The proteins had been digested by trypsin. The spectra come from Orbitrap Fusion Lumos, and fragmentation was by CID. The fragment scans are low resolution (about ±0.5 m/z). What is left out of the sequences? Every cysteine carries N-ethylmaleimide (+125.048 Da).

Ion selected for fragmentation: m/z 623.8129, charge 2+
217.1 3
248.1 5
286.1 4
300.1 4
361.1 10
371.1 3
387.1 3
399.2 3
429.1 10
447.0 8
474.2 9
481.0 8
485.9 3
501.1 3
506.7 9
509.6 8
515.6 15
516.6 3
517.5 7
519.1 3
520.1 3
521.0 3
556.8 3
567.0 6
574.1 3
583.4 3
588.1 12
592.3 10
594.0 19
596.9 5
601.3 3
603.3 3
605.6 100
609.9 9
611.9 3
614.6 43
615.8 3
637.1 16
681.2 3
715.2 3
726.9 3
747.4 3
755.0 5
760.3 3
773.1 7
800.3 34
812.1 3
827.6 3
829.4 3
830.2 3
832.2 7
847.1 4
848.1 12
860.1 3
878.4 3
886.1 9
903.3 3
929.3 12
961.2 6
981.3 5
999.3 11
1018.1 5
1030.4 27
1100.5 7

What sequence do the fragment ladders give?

Precursor m/z 623.8129, charge 2+, neutral mass 1245.611 Da.

y ions in order from the C-terminus, measured from water plus a proton (19.018):
y2 248.1: +229.1 = a gap, perhaps D + N, or K/Q + T
y3 361.1: +113.0 = L/I
y4 474.2: +113.1 = L/I
y5 637.1: +162.9 = Y
y6 800.3: +163.2 = Y
y7 929.3: +129.0 = E
y8 1030.4: +101.1 = T
Gap from the last y ion to MH+: 216.2 = a gap, perhaps D + T, or E + S

Take a proton (1.007) as the start and read the b series from the N-terminus:
b(n) 447.0: +446.0 = residues left unassigned
b(n) 609.9: +162.9 = Y
b(n) 773.1: +163.2 = Y
b(n) 999.3: +226.2 = a gap, perhaps E + P, or L/I + L/I
b(n) 1100.5: +101.2 = T
Gap between the last b ion and the whole peptide (MH+, less water): 128.1 = K/Q

Reading, N- to C-terminus: (216.2 Da)TEYYLLT(K/Q) (unresolved stretches are given as masses). L is written for L/I.

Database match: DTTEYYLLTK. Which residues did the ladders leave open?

216.2 = DT (calculated 216.075)
Calculated mass 1245.613 Da; observed 1245.611 Da.

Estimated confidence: near certain, 99%
Fragment ions: 248.1 -> y2 | 361.1 -> y3 | 474.2 -> y4 | 637.1 -> y5 | 800.3 -> y6 | 929.3 -> y7 | 1030.4 -> y8 | 515.6 -> y8++ | 447.0 -> b4 | 609.9 -> b5 | 773.1 -> b6 | 999.3 -> b8 | 1100.5 -> b9 | 506.7 -> y8-H2O++ | 300.1 -> b3-H2O | 429.1 -> b4-H2O | 981.3 -> b8-H2O | 614.6 -> p-H2O++